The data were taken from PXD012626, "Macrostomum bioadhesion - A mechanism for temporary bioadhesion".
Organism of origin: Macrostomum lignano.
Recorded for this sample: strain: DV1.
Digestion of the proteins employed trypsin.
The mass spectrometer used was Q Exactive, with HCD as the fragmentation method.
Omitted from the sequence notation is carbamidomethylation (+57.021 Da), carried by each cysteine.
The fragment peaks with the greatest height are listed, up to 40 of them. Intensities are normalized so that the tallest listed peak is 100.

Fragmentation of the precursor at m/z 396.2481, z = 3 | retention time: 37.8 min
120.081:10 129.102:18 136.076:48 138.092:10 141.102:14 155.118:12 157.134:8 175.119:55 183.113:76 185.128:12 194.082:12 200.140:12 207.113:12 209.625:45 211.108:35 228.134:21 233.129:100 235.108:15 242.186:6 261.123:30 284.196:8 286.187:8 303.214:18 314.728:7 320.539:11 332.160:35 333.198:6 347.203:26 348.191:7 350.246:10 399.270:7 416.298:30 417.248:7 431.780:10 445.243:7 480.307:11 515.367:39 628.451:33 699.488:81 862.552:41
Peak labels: 175.119 y1 +R, 303.214 y2 +K, 416.298 y3 +L, 515.367 y4 +V, 628.451 y5 +L, 314.728 y5(2+), 699.488 y6 +A, 350.246 y6(2+), 862.552 y7 +Y, 431.780 y7(2+), 480.307 y8(2+) +P, 320.539 y8(3+), 228.134 b2 +LN, 286.187 y2-17, 399.270 y3-17, 211.108 b2-17, 200.140 a2, 157.134 internal AL-28, 185.128 internal AL, 207.113 internal YA-28, 233.129 internal PY-28, 235.108 internal YA, 242.186 internal LK, 261.123 internal PY, 284.196 internal ALV, 332.160 internal PYA, 348.191 internal YAL, 445.243 internal PYAL, 136.076 imm. Y
Candidates:
- LNPYALVLKR	99%
Calculated monoisotopic mass: 1185.7234 Da | Precursor error: -0.8 ppm | Explained intensity: 75% | Backbone bonds with an ion: 8 of 9 | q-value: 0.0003 | Observed mass: 1185.722 Da | Residues the ladder does not order: L1-N2